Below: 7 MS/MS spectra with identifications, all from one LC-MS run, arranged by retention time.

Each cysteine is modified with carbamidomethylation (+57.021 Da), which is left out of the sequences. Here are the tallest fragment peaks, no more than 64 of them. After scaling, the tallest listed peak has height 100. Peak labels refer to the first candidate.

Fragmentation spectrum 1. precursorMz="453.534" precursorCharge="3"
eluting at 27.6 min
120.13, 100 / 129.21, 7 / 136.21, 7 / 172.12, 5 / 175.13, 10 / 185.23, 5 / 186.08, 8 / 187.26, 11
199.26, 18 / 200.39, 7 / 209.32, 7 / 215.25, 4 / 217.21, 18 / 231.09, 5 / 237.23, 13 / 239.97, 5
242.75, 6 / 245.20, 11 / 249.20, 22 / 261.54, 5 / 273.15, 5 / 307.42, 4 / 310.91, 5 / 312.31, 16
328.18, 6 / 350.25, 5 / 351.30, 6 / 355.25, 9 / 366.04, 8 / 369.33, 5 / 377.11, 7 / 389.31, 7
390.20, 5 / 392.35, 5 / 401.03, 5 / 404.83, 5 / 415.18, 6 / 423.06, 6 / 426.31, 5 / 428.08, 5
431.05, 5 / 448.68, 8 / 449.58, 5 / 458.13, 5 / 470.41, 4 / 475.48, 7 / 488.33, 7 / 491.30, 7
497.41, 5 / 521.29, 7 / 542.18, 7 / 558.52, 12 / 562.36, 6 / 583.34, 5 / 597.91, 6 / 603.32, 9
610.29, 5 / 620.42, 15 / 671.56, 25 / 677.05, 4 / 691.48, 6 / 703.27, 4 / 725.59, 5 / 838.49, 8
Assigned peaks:
m/z 175.13: y1
m/z 312.31: y2
m/z 620.42: y5
m/z 691.48: y6
m/z 838.49: y7
m/z 392.35: b3
m/z 521.29: b4
m/z 603.32: y5-17
m/z 249.20: a2
m/z 120.13: imm F
Call: FEDEFAGNHHR (confidence 99%)
Chemical formula: C59H79N19O19
Bond coverage: 6 of 10
Protein's organism: Deinococcus radiodurans

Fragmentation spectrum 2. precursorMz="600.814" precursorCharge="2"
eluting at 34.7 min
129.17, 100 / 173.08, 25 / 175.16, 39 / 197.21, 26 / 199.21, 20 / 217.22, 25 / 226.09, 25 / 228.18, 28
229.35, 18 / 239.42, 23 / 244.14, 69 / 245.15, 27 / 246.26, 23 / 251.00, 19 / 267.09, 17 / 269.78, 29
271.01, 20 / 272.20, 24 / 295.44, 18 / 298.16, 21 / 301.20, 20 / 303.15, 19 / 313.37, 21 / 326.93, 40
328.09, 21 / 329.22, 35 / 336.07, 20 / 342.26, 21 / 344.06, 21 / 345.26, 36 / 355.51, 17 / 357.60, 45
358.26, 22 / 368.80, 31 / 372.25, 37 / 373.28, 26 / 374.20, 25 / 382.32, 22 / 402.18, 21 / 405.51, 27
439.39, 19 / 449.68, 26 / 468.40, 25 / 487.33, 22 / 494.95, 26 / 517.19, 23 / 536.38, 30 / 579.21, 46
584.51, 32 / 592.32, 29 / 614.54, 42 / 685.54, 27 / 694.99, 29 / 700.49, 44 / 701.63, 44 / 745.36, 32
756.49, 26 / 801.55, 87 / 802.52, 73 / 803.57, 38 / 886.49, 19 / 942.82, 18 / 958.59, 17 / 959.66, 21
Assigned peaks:
m/z 358.26: y3
m/z 700.49: y7
m/z 801.55: y8
m/z 129.17: b2
m/z 244.14: b3
m/z 301.20: b4
m/z 756.49: b9
m/z 226.09: b3-18
m/z 382.32: b5-18
m/z 372.25: a5
Call: GADGVTVGVSNPK (confidence 99%)
Chemical formula: C50H85N15O19
Bond coverage: 7 of 12
Protein's organism: Deinococcus radiodurans

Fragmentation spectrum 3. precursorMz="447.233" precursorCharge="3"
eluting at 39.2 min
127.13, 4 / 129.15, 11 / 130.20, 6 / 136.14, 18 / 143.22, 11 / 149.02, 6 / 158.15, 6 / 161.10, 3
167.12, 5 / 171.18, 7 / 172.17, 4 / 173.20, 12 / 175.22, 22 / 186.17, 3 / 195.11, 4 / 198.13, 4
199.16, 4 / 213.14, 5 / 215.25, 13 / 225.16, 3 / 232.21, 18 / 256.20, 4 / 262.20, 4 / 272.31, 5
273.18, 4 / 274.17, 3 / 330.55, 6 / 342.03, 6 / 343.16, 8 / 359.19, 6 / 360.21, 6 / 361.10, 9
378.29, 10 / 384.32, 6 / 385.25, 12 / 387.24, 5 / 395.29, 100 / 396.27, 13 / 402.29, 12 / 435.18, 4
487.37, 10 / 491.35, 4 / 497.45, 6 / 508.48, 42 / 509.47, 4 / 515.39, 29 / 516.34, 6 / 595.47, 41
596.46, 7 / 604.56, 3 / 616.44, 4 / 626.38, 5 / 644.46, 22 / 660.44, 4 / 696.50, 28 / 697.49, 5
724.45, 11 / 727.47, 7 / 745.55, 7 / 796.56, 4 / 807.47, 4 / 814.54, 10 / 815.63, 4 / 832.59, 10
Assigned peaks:
m/z 175.22: y1
m/z 232.21: y2
m/z 395.29: y3
m/z 508.48: y4
m/z 595.47: y5
m/z 696.50: y6
m/z 186.17: b2
m/z 402.29: b4
m/z 515.39: b5
m/z 644.46: b6
m/z 745.55: b7
m/z 832.59: b8
m/z 215.25: y2-17
m/z 378.29: y3-17
m/z 491.35: y4-17
m/z 256.20: b3-17
m/z 384.32: b4-18
m/z 385.25: b4-17
m/z 626.38: b6-18
m/z 727.47: b7-18
m/z 814.54: b8-18
m/z 487.37: a5
m/z 136.14: imm Y
m/z 396.27: y3 iso1
m/z 509.47: y4 iso1
m/z 516.34: b5 iso1
m/z 596.46: y5 iso1
m/z 697.49: y6 iso1
m/z 815.63: b8-18 iso1
Call: KGSEIETSIYGR (confidence 99%)
Chemical formula: C57H94N16O21
Bond coverage: 9 of 11
Protein's organism: Deinococcus radiodurans

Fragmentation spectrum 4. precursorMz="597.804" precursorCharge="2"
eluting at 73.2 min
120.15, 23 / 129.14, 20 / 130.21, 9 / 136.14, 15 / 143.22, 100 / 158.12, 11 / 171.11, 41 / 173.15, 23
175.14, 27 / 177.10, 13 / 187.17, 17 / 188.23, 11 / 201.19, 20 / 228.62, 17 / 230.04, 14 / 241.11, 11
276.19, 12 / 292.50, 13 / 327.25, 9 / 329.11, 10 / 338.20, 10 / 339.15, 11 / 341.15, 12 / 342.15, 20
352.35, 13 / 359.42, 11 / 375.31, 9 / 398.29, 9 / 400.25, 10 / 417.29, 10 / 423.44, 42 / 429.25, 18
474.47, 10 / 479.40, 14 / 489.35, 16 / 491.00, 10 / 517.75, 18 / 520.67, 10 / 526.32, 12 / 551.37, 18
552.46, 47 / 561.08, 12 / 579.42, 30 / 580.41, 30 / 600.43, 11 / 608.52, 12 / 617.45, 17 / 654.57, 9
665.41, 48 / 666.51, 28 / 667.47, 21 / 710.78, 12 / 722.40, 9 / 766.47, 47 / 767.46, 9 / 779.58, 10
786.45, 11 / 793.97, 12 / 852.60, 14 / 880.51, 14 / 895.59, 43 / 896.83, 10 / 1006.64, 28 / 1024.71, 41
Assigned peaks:
m/z 175.14: y1
m/z 276.19: y2
m/z 423.44: y3
m/z 552.46: y4
m/z 665.41: y5
m/z 766.47: y6
m/z 895.59: y7
m/z 1024.71: y8
m/z 171.11: b2
m/z 429.25: b4
m/z 158.12: y1-17
m/z 143.22: a2
m/z 120.15: imm F
m/z 767.46: y6 iso1
Call: GLEETLEFTR (confidence 99%)
Chemical formula: C52H83N13O19
Bond coverage: 8 of 9
Protein's organism: Deinococcus radiodurans

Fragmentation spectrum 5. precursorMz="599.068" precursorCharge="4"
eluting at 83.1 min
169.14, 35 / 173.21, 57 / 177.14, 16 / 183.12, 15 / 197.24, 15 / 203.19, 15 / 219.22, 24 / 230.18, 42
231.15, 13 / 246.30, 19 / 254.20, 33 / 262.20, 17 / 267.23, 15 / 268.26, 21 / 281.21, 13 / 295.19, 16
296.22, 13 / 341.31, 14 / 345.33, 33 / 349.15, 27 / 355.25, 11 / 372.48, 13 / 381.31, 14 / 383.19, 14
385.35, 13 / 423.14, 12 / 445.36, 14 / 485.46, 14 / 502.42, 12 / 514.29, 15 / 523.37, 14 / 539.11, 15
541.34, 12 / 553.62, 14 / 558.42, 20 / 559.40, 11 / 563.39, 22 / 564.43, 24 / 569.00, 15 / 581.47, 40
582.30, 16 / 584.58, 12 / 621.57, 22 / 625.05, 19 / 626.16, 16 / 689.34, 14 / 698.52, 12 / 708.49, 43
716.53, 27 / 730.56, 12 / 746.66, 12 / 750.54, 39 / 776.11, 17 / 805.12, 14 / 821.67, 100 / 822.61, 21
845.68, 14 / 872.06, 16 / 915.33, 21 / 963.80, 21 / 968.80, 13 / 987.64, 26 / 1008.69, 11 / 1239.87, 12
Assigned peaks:
m/z 445.36: y4
m/z 558.42: y5
m/z 716.53: y7
m/z 845.68: y8
m/z 1008.69: y9
m/z 1239.87: y12
m/z 689.34: y13^2
m/z 746.66: y14^2
m/z 581.47: y16^3
m/z 963.80: y18^2
m/z 708.49: y20^3
m/z 173.21: b2
m/z 541.34: y5-17
m/z 698.52: y7-18
m/z 254.20: b3-18
m/z 569.00: b11-18^2
m/z 341.31: a4
Call: ATVPVALHLDHGSSYESALNAIK (confidence 99%)
Chemical formula: C106H169N29O34
Bond coverage: 12 of 22
Protein's organism: Deinococcus radiodurans

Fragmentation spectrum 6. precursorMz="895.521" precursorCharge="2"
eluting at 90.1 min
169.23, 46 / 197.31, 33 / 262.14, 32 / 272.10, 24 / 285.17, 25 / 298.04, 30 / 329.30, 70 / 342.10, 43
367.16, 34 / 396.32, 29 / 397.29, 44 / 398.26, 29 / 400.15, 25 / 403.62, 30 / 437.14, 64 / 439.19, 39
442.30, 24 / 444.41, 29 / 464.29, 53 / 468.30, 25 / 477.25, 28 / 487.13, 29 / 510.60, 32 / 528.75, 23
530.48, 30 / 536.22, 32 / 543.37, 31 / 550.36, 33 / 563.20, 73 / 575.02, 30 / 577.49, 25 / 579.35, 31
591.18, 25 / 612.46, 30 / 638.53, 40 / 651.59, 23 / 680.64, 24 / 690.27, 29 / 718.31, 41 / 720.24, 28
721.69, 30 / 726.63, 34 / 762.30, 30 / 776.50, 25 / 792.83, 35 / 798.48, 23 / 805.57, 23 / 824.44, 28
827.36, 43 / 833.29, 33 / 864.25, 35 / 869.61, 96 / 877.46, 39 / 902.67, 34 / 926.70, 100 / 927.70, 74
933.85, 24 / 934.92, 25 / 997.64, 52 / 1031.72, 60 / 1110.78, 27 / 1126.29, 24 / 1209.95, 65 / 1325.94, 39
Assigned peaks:
m/z 612.46: y5
m/z 869.61: y7
m/z 926.70: y8
m/z 997.64: y9
m/z 1110.78: y10
m/z 1209.95: y11
m/z 680.64: b7
m/z 285.17: y2-18
m/z 927.70: y8 iso1
Call: AIPVTVVLAGPCPIVQR (confidence 90%)
Chemical formula: C81H140N22O21S
Bond coverage: 6 of 16
Protein's organism: Deinococcus radiodurans

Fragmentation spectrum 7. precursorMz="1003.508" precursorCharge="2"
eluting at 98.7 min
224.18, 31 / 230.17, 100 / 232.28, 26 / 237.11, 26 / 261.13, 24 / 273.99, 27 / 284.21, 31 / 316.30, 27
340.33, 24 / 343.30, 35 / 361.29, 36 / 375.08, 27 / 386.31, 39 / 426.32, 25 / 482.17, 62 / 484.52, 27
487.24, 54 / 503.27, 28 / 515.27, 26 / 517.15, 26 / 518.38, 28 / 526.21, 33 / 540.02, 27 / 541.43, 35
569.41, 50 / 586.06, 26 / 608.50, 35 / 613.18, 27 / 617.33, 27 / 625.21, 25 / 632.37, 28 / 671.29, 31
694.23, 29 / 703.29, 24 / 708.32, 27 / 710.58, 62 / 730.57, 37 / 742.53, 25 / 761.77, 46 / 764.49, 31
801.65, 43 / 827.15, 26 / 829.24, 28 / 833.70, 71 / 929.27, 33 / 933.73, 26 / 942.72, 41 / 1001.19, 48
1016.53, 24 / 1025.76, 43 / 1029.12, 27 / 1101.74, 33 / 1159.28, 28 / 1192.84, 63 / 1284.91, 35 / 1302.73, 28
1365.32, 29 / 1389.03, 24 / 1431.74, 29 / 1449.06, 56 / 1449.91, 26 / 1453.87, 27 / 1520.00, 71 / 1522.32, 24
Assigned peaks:
m/z 518.38: y4
m/z 730.57: y6
m/z 801.65: y7
m/z 1192.84: y10
m/z 1449.06: y12
m/z 1520.00: y13
m/z 230.17: b2
m/z 487.24: b4
m/z 541.43: b5-17
m/z 1449.91: y12 iso1
Call: TQEQAQQEYVALVEELK (confidence 99%)
Chemical formula: C87H140N22O32
Bond coverage: 7 of 16
Protein's organism: Deinococcus radiodurans

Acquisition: Digested with trypsin. Fragment ions were generated by HCD. Low-resolution MS/MS; allow 0.5 m/z on fragment masses.